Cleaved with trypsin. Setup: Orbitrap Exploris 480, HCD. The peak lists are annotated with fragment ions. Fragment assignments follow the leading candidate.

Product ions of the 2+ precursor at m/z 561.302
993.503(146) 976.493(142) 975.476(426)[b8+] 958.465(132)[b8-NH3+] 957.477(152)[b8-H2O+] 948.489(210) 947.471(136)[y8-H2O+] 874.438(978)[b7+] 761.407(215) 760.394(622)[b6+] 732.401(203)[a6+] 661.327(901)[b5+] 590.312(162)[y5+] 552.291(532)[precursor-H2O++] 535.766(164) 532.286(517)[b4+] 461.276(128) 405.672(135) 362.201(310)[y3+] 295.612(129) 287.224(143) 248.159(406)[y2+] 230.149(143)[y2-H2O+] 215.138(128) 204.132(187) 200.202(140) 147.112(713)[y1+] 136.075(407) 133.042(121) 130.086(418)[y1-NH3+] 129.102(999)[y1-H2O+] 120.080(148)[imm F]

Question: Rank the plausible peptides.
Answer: RLFDEVNTK [very high]

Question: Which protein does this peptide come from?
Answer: Glucosidase 2 subunit beta (CELE_ZK1307.8, G5EC87), residues 358 to 366.

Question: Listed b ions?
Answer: b4, b5, b6, b7 and b8.